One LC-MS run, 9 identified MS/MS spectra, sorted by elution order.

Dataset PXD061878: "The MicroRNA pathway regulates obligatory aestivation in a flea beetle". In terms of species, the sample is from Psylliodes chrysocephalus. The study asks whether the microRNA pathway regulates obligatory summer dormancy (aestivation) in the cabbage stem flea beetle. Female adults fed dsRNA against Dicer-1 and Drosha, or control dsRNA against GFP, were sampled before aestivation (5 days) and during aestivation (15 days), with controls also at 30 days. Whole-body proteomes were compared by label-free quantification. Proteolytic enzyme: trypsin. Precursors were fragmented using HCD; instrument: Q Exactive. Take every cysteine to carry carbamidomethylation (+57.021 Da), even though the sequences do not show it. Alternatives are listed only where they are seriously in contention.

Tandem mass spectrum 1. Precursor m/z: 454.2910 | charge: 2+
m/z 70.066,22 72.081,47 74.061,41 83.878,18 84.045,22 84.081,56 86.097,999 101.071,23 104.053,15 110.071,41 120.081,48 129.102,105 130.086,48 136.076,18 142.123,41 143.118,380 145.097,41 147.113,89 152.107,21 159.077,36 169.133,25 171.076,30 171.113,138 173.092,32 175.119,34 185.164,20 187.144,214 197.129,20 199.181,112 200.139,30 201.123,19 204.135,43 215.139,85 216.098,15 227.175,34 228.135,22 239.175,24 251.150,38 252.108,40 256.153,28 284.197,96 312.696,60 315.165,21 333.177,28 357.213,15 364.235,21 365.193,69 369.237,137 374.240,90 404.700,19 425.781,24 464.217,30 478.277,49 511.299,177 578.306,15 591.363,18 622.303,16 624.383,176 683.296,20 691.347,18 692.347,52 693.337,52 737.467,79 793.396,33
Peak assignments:
147.113: y1
374.240: y3
511.299: y4
256.153: y4(2+)
624.383: y5
312.696: y5(2+)
737.467: y6
369.237: y6(2+)
425.781: y7(2+)
171.113: b2
284.197: b3
129.102: y1-H2O
130.086: y1-NH3
357.213: y3-NH3
143.118: a2
199.181: internal-LI-CO
200.139: internal-NI-CO
227.175: internal-LI
228.135: internal-NI
251.150: internal-LH
252.108: internal-HN
364.235: internal-ILH
365.193: internal-LHN
478.277: internal-ILHN
84.081: imm(K-NH3)
86.097: imm(L/I)
110.071: imm(H)
Match: GLILHNIK (prob. 0.90)

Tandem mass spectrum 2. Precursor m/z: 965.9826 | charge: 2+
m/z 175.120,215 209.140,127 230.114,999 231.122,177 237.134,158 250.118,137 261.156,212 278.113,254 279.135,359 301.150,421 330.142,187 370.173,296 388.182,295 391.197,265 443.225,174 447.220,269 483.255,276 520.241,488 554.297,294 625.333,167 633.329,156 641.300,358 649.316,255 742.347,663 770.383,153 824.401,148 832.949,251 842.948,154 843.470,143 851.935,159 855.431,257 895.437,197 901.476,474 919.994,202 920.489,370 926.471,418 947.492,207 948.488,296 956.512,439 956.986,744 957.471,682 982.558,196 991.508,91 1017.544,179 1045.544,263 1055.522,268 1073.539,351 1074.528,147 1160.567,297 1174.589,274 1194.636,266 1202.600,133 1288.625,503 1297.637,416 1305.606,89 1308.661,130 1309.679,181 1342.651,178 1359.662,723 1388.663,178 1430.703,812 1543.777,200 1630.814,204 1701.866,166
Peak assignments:
261.156: y2
447.220: y4
641.300: y6
742.347: y7
855.431: y8
926.471: y9
1073.539: y10
1174.589: y11
1288.625: y12
1359.662: y13
1430.703: y14
1543.777: y15
1630.814: y16
1701.866: y17
230.114: b2
301.150: b3
388.182: b4
1055.522: y10-H2O
1342.651: y13-NH3
370.173: b4-H2O
483.255: b5-H2O
554.297: b6-H2O
625.333: b7-H2O
956.986: prec-H2O(2+)
957.471: prec-NH3(2+)
Match: TQASLAANTFAITGHGENK (prob. 0.99)

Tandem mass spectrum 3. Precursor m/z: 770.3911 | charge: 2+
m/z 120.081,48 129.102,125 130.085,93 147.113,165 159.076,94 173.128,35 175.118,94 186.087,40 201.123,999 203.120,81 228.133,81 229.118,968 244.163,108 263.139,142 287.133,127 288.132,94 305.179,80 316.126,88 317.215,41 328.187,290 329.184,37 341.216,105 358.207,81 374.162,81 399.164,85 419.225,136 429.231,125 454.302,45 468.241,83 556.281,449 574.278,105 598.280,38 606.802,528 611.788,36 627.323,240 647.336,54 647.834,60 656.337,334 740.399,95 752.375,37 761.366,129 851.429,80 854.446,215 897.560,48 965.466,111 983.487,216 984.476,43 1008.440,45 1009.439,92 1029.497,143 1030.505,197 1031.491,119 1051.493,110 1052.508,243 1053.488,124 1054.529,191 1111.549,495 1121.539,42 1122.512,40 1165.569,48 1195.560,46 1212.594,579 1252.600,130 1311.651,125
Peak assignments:
147.113: y1
305.179: y3
419.225: y4
556.281: y5
627.323: y6
740.399: y7
854.446: y8
983.487: y9
1054.529: y10
1111.549: y11
1212.594: y12
606.802: y12(2+)
1311.651: y13
656.337: y13(2+)
229.118: b2
328.187: b3
429.231: b4
1121.539: b11
129.102: y1-H2O
130.085: y1-NH3
965.466: y9-H2O
1195.560: y12-NH3
598.280: y12-NH3(2+)
647.336: y13-H2O(2+)
647.834: y13-NH3(2+)
468.241: b5-H2O
201.123: a2
159.076: internal-TG
228.133: internal-NL
329.184: internal-VTGA
Match: DIVTGAENLAHNSAK (prob. 0.99)

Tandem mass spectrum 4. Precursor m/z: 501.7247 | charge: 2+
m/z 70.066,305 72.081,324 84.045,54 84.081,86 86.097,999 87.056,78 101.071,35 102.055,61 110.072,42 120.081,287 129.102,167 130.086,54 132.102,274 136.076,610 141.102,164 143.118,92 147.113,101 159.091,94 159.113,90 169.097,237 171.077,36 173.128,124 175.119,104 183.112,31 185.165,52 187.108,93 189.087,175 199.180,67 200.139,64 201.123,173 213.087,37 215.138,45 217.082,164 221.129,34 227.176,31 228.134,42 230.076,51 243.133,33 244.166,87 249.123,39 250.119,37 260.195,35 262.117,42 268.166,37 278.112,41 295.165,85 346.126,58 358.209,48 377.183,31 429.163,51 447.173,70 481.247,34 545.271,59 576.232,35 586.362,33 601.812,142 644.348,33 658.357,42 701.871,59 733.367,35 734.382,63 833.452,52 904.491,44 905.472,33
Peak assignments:
132.102: y1
295.165: y2
217.082: b2
346.126: b3
447.173: b4
429.163: b4-H2O
576.232: b5-H2O
189.087: a2
221.129: internal-TF-CO
249.123: internal-TF
250.119: internal-NY-CO
262.117: internal-FN
278.112: internal-NY
84.045: imm(E-H2O)
86.097: imm(L/I)
87.056: imm(N)
102.055: imm(E)
120.081: imm(F)
136.076: imm(Y)
Match: SEETFNYI (prob. 0.98)

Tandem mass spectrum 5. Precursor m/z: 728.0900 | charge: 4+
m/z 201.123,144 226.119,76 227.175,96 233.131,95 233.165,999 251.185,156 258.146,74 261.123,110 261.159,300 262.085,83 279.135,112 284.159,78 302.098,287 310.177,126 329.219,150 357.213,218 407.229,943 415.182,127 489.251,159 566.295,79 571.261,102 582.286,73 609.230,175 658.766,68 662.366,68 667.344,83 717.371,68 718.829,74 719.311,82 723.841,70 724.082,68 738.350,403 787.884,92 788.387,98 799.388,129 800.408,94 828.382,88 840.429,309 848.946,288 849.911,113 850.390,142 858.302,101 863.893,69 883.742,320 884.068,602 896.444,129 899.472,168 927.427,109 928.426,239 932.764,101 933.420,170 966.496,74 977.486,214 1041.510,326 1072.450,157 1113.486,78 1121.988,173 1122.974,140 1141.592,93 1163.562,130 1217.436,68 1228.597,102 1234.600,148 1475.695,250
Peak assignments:
310.177: y2
407.229: y3
840.429: y7
977.486: y8
489.251: y8(2+)
1163.562: y9
582.286: y9(2+)
1234.600: y10
667.344: y11(2+)
896.444: y15(2+)
883.742: y22(3+)
932.764: y23(3+)
261.159: b2
233.165: a2
723.841: prec-NH3(4+)
884.068: y22(3+) M+1
Match: LFTCEQDHSPFDVVAWHGNYVPYK (prob. 0.90)

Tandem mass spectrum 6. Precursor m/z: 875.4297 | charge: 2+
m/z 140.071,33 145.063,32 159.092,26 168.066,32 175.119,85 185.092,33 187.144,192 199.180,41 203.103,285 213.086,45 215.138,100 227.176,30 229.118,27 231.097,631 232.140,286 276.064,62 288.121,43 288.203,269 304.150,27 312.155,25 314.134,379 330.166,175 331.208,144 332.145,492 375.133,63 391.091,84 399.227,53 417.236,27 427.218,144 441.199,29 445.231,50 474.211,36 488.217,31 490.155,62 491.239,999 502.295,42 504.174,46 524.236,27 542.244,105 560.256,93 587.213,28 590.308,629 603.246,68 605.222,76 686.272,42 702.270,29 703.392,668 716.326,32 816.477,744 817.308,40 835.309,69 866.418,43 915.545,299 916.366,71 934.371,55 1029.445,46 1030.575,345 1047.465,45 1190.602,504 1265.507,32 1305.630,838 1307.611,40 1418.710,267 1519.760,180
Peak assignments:
175.119: y1
232.140: y2
331.208: y3
491.239: y4
590.308: y5
703.392: y6
816.477: y7
915.545: y8
1030.575: y9
1190.602: y10
1305.630: y11
1418.710: y12
1519.760: y13
231.097: b2
332.145: b3
445.231: b4
560.256: b5
835.309: b7
1047.465: b9
474.211: y4-NH3
213.086: b2-H2O
314.134: b3-H2O
427.218: b4-H2O
542.244: b5-H2O
702.270: b6-H2O
817.308: b7-H2O
916.366: b8-H2O
203.103: a2
304.150: a3
417.236: a4
866.418: prec-H2O(2+)
187.144: internal-TL-CO
199.180: internal-LL-CO
215.138: internal-TL
227.176: internal-LL
229.118: internal-LD
276.064: internal-DC
312.155: internal-TLD-H2O
330.166: internal-TLD
375.133: internal-CDV
391.091: internal-DCD
488.217: internal-CDVL
504.174: internal-LDCD
Match: TETLDCDVLLVCVGR (prob. 0.99)

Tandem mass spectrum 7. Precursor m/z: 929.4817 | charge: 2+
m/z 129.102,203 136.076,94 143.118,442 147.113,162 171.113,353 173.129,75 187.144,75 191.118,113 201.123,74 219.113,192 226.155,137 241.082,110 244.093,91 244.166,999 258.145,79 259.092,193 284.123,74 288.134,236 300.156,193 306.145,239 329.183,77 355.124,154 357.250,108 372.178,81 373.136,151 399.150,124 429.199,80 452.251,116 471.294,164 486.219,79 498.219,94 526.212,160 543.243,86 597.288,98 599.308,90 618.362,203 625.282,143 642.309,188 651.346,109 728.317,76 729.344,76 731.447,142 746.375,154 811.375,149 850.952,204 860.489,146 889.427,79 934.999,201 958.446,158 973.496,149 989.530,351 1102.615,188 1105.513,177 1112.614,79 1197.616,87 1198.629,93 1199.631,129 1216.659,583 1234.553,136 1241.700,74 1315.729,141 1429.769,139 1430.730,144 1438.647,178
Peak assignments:
147.113: y1
244.166: y2
357.250: y3
471.294: y4
618.362: y5
731.447: y6
860.489: y7
989.530: y8
1102.615: y9
1216.659: y10
1315.729: y11
1429.769: y12
171.113: b2
300.156: b3
429.199: b4
543.243: b5
642.309: b6
129.102: y1-H2O
226.155: y2-H2O
1199.631: y10-NH3
526.212: b5-NH3
625.282: b6-NH3
143.118: a2
241.082: internal-EE-H2O
244.093: internal-EN
259.092: internal-EE
355.124: internal-EEN-H2O
372.178: internal-IEE
373.136: internal-EEN
486.219: internal-IEEN
Match: GIEENVNLEELFNIPK (prob. 0.99)

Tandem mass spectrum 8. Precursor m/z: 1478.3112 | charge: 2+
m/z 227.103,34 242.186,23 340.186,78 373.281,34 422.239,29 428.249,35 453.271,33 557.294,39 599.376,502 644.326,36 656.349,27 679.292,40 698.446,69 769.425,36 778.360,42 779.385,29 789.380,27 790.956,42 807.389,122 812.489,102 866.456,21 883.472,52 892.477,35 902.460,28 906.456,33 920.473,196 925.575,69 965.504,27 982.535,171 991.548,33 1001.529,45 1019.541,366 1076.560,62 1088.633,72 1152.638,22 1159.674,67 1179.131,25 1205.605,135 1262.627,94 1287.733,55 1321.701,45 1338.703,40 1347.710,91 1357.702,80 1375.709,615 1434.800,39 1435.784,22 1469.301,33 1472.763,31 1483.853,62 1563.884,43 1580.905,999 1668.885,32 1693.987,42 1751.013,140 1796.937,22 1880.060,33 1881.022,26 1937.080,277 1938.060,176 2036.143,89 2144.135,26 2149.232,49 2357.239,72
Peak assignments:
373.281: y3
599.376: y5
698.446: y6
812.489: y7
925.575: y8
1088.633: y9
1159.674: y10
1287.733: y11
1483.853: y13
1580.905: y14
790.956: y14(2+)
1693.987: y15
1751.013: y16
1880.060: y17
1937.080: y18
2036.143: y19
2149.232: y20
242.186: b2
428.249: b4
557.294: b5
644.326: b6
807.389: b7
920.473: b8
1019.541: b9
1076.560: b10
1205.605: b11
1262.627: b12
1375.709: b13
1472.763: b14
1668.885: b16
1796.937: b17
2144.135: b20
2357.239: b22
1179.131: b22(2+)
1563.884: y14-NH3
789.380: b7-H2O
902.460: b8-H2O
1001.529: b9-H2O
892.477: a8
991.548: a9
1347.710: a13
1469.301: prec-H2O(2+)
227.103: internal-PE
340.186: internal-PEI
422.239: internal-PPVQ
453.271: internal-PEII
Match: LKADESYLVGEGLPPVQAYLNVPEIIK (prob. 0.99)

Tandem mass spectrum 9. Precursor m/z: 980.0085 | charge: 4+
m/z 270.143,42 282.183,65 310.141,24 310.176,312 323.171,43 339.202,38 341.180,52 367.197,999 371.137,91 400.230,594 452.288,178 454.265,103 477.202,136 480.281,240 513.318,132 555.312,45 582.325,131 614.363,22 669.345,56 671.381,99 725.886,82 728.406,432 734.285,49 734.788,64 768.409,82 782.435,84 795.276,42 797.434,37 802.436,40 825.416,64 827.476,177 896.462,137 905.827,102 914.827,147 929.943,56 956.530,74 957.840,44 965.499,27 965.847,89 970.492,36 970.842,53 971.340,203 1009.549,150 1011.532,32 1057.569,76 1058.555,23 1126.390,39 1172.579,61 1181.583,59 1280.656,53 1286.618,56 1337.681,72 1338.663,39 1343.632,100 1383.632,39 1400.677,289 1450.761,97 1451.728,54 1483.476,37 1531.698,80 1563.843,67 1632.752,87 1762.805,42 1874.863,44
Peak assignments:
400.230: y3
513.318: y4
614.363: y5
671.381: y6
728.406: y7
827.476: y8
956.530: y9
1057.569: y10
1172.579: y11
1286.618: y12
1343.632: y13
1400.677: y14
1531.698: y15
1632.752: y16
1874.863: y18
310.176: b3
367.197: b4
480.281: b5
1383.632: y14-NH3
802.436: b9-H2O
282.183: a3
339.202: a4
452.288: a5
270.143: internal-PAT
341.180: internal-PATA
454.265: internal-PATAI
582.325: internal-PATAIQ
Match: (-17.03)-QVVGLPATAIQWGAIGDVGLILETMGGNDTEVGGTLPQR (prob. 0.90)